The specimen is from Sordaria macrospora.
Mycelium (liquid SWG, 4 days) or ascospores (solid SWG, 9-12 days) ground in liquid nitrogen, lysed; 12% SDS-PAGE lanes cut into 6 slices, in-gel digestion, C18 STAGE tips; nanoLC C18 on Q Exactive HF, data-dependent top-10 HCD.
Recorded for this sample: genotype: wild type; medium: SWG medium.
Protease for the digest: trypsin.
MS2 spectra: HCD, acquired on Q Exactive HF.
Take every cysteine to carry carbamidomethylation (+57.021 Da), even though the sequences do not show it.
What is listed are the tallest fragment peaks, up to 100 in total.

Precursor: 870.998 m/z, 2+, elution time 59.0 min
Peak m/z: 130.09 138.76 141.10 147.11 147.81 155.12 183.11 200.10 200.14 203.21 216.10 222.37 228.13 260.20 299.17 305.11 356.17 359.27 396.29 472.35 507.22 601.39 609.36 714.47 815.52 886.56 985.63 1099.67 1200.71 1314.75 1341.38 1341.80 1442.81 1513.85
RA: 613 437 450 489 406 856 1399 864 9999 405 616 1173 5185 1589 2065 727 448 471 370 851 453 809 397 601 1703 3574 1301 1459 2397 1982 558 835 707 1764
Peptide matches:
1) NIAQNTNVATIELVLK (very high)
Modifications: none; Monoisotopic mass: 1739.9781 Da; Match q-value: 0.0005; Species: Sordaria macrospora; Precursor neutral mass: 1739.981 Da; Order not fixed by the main ion series: N1-I2
Ion assignments: [(130.09, "y1-NH3"), (147.11, "y1"), (200.10, "internal AQ"), (200.14, "a2"), (216.10, "internal NT"), (228.13, "b2"), (260.20, "y2"), (299.17, "b3"), (359.27, "y3"), (472.35, "y4"), (601.39, "y5"), (714.47, "y6"), (815.52, "y7"), (886.56, "y8"), (985.63, "y9"), (1099.67, "y10"), (1200.71, "y11"), (1314.75, "y12"), (1442.81, "y13"), (1513.85, "y14")]